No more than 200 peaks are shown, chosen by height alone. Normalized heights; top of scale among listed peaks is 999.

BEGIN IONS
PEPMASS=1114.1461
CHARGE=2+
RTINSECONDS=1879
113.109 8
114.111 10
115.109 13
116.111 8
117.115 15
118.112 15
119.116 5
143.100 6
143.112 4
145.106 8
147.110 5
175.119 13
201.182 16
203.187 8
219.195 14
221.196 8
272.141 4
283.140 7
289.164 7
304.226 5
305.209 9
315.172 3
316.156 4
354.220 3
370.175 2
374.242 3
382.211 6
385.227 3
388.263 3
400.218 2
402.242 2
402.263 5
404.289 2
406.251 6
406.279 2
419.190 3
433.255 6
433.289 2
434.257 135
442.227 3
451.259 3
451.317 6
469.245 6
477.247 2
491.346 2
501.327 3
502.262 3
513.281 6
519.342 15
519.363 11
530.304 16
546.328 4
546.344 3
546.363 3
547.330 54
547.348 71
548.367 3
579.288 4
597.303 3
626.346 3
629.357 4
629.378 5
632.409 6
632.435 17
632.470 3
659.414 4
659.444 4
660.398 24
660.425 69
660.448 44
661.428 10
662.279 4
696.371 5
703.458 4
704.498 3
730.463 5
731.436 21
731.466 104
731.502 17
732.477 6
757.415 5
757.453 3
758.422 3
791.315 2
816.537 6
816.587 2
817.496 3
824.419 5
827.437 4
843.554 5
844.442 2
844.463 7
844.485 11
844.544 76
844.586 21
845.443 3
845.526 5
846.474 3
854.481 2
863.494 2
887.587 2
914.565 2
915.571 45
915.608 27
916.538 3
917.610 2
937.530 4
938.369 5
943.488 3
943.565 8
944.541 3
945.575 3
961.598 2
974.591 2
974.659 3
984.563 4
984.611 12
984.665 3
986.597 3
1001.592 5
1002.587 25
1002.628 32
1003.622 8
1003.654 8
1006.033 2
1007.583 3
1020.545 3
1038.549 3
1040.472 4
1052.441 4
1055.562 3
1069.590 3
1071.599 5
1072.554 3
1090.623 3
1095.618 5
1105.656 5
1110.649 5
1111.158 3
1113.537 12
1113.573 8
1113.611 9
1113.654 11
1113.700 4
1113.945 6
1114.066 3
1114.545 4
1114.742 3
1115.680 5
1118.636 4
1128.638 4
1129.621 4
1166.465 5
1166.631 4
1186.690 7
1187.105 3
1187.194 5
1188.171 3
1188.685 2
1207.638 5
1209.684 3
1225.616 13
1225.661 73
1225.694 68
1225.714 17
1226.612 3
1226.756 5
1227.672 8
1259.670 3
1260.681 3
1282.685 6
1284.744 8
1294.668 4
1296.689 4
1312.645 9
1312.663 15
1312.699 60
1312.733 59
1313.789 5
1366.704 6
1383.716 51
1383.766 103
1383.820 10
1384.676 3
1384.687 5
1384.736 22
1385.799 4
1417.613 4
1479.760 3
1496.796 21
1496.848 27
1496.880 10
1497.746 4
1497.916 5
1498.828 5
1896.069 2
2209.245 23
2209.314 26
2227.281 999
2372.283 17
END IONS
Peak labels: y1 +R (175.119), y2 +N (289.164), y3 +L (402.242), y4 +Q (530.304), y5 +V (629.378), y7 +SQ (844.463), y9 +QV (1071.599), y11 +PG (1225.661), y12 +S (1312.699), y13 +A (1383.716), y14 +I (1496.796), b1 +(itraq8)-E (434.257), b2 +L (547.348), b3 +I (660.425), b4 +A (731.466), b5 +I (844.544), b6 +A (915.571), b7 +S (1002.628), b10 +PGQ (1284.744), b11 +V (1383.820), y2-NH3 (272.141), y3-NH3 (385.227), y4-NH3 (513.281), y7-NH3 (827.437), y11-H2O (1207.638), y12-H2O (1294.668), y13-NH3 (1366.704), b7-H2O (984.611), a2 (519.342), a3 (632.435), a6 (887.587), parent (2227.281), internal PGQ (283.140), internal SPGQ (370.175), internal PGQV (382.211), internal PGQVS (469.245), internal PGQVSQ (597.303), tag reporter (113.109), tag reporter (114.111), tag reporter (115.109), tag reporter (116.111), tag reporter (117.115), tag reporter (118.112), tag reporter (119.116), b3 iso1 (661.428)
Sequence: (itraq8)-ELIAIASPGQVSQVQLNR
How sure: 0.99
Elemental formula: C90[13C]7H167N28[15N]O30 | Calculated mass: 2226.2639 Da | Error: +6.2 ppm | Share of listed intensity explained: 62% | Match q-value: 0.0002 | Protein match: Complex III subunit II (Ahy_B08g094418, A0A444Y8T0) | Protein's organism: Arachis hypogaea | Residues the ladder does not order: P8-G9, S12-Q13

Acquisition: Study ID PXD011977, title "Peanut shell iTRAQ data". This one is from Arachis hypogaea. Sample conditions: run type: fraction series; material: shell; extract: high-pH reversed-phase peptide fraction; itraq channels: mixed treatment conditions. The sample was digested using trypsin. Spectrometer: TripleTOF 5600.